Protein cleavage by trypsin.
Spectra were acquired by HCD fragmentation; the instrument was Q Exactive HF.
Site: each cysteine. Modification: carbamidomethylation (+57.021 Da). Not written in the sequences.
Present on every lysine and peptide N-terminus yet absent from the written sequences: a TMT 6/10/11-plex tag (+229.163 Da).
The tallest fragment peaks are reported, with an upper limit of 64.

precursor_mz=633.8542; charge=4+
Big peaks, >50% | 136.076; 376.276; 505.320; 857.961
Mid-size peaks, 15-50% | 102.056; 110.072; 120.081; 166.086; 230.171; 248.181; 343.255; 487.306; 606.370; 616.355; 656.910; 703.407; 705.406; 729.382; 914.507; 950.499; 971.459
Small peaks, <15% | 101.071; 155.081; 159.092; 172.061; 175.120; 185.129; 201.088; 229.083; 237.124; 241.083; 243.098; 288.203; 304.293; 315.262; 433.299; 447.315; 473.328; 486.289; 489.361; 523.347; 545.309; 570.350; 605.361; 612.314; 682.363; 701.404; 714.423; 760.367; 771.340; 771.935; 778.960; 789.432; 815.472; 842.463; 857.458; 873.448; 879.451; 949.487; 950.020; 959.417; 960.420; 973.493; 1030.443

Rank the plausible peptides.
LPCELLKDDGDLAEEK (99%)

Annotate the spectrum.
376.276 -> y1 | 857.961 -> b11(2+) | 505.320 -> y2 | 230.171 -> intact tag | 729.382 -> b4 | 343.255 -> b1 | 705.406 -> y4 | 102.056 -> immonium E | 616.355 -> y3-H2O | 656.910 -> b7(2+) | 487.306 -> y2-H2O | 914.507 -> b12(2+) | 842.463 -> b5 | 771.935 -> b9(2+) | 201.088 -> internal-AE | 714.423 -> b8(2+) | 950.020 -> b13(2+) | 789.432 -> y10(2+) | 315.262 -> a1 | 701.404 -> internal-LKDD | 185.129 -> internal-LA